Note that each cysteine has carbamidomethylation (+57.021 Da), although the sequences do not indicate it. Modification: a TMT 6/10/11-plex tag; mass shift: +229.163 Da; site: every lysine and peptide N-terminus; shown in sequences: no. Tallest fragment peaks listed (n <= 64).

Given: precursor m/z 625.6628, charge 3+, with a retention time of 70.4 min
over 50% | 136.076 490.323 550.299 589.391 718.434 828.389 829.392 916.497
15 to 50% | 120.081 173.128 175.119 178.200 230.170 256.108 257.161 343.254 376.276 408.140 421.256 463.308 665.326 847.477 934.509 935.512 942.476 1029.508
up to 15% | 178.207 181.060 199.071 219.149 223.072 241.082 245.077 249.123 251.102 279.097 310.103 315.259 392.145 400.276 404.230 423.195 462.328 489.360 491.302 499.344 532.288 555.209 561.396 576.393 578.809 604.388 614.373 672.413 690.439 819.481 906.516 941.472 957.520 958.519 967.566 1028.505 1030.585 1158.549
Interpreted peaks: [(175.119, "y_1 +R"), (421.256, "y_3 +FV"), (550.299, "y_4 +E"), (665.326, "y_5 +D"), (828.389, "y_6 +Y"), (941.472, "y_7 +I"), (1028.505, "y_8 +S"), (343.254, "b_1 +L"), (490.323, "b_2 +F"), (589.391, "b_3 +V"), (718.434, "b_4 +E"), (847.477, "b_5 +E"), (934.509, "b_6 +S"), (257.161, "y_2-NH3"), (404.230, "y_3-NH3"), (532.288, "y_4-H2O"), (916.497, "b_6-H2O"), (315.259, "a_1"), (462.328, "a_2"), (561.396, "a_3"), (690.439, "a_4"), (819.481, "a_5"), (906.516, "a_6"), (245.077, "internal DE"), (251.102, "internal YD-CO"), (279.097, "internal YD"), (392.145, "internal DEF"), (408.140, "internal YDE"), (555.209, "internal YDEF"), (120.081, "immonium F"), (136.076, "immonium Y"), (230.170, "whole tag"), (829.392, "y_6 13C"), (935.512, "b_6 13C")]
What it could be:
1. LFVEESIYDEFVR: 0.99
Monoisotopic mass: 1873.9665 Da
Precursor mass error: +0.1 ppm
Cleavages seen: 11 of 12
Observed mass: 1873.967 Da
Order not fixed by the main ion series: F11-V12

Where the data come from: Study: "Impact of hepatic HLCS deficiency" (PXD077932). The material is from Mus musculus. Sample conditions: run type: fraction series; material: liver; genotype: Hlcs floxed; time: 24 h fasted; tmt mix: eGFP-injected control and iCre-injected Hlcs liver knockout; fraction: 2. enzyme=trypsin. MS2 spectra: HCD, acquired on Orbitrap Fusion Lumos.